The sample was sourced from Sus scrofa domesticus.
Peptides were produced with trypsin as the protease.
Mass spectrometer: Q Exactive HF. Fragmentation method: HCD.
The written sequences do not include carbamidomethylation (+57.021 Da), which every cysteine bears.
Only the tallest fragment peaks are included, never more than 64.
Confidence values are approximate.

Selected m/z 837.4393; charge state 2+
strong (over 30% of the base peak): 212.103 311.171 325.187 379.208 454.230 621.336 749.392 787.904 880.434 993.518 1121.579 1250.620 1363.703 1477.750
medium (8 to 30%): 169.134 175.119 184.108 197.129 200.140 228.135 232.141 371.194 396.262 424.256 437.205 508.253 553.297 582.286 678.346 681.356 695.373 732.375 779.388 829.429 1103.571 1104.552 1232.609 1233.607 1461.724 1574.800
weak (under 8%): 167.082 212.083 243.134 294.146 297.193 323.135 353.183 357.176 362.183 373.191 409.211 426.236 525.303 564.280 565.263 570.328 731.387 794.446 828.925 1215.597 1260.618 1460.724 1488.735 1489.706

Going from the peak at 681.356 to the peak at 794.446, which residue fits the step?
For a gap of 113.090, the match is leucine or isoleucine (L/I), with residue mass 113.084.

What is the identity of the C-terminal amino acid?
Arginine (R).

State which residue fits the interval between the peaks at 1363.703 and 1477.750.
A gap of 114.047 fits asparagine (N), residue mass 114.043.

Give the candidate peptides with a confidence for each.
VPNLEQLMQLEFGR (near certain)

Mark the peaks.
1250.620 (y10), 880.434 (y7), 212.103 (PN internal), 1121.579 (y9), 993.518 (y8), 1477.750 (y12), 325.187 (PNL internal), 1363.703 (y11), 379.208 (y3), 787.904 (y13++), 749.392 (y6), 454.230 (PNLE internal), 621.336 (y5), 311.171 (b3), 508.253 (y4), 396.262 (a4), 197.129 (b2), 169.134 (a2), 553.297 (b5), 582.286 (PNLEQ internal), 779.388 (y13-NH3++), 232.141 (y2), 1104.552 (y9-NH3), 424.256 (b4), 200.140 (NL-CO internal), 228.135 (NL internal), 1233.607 (y10-H2O iso1), 681.356 (b6), 371.194 (LEQ internal), 695.373 (PNLEQL internal), 732.375 (y6-NH3), 1232.609 (y10-H2O), 829.429 (precursor-NH3++ iso1), 1461.724 (y12-NH3 iso1), 184.108 (PN-CO internal), 175.119 (y1), 1103.571 (y9-H2O), 1574.800 (y13), 828.925 (precursor-NH3++), 373.191 (QLM internal), 294.146 (b3-NH3), 525.303 (a5), 353.183 (LEQ-H2O internal), 357.176 (NLE internal), 794.446 (b7), 243.134 (LE internal), 1460.724 (y12-NH3), 731.387 (y6-H2O), 362.183 (y3-NH3)

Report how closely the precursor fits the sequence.
Calculation gives m/z 837.4376, hence an error of +2.0 ppm.